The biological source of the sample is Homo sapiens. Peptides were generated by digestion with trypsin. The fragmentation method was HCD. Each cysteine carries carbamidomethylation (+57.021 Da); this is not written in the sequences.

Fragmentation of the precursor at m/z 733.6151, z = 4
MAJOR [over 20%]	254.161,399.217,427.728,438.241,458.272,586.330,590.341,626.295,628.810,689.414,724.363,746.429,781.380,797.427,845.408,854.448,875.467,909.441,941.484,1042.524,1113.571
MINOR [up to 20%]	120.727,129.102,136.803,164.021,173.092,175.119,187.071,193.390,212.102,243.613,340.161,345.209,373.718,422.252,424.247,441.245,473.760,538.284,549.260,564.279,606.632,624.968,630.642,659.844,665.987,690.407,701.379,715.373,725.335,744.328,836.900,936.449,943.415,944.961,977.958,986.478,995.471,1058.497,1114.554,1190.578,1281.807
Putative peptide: PRPAPAVGEAEDKENQQATSGPNQPSVR selected as M+1 - very likely
Share of listed intensity explained: 81%
Source protein: Y-box-binding protein 3 (YBX3, P16989)
Protein positions: 299-326
Organism: Homo sapiens
Precursor neutral mass: 2930.431 Da (M+1 peak)
Stretches of unproven order: P1-R2, P3-A4, P5-A6, P22-N23, P25-V27
Peaks accounted for: int AT 173.09, y1 175.12, int GE 187.07, int PN 212.10, b2 254.16, int PNQ 340.16, b7++ 345.21, b8++ 373.72, y7++ 399.22, b4 422.25, y8++ 427.73, b9++ 438.24, y4-NH3 441.25, y4 458.27, b10++ 473.76, b11++ 538.28, y5 586.33, b6 590.34, b17+++ 606.63, b13++ 659.84, b7 689.41, b14++ 724.36, b8 746.43, b15++ 781.38, y7 797.43, b16-NH3++ 836.90, b16++ 845.41, y8 854.45, b9 875.47, b17++ 909.44, b18-NH3++ 936.45, y9 941.48, b18++ 944.96, b19-H2O++ 986.48, y10 1042.52, b21-H2O++ 1058.50, y11 1113.57, b12 1190.58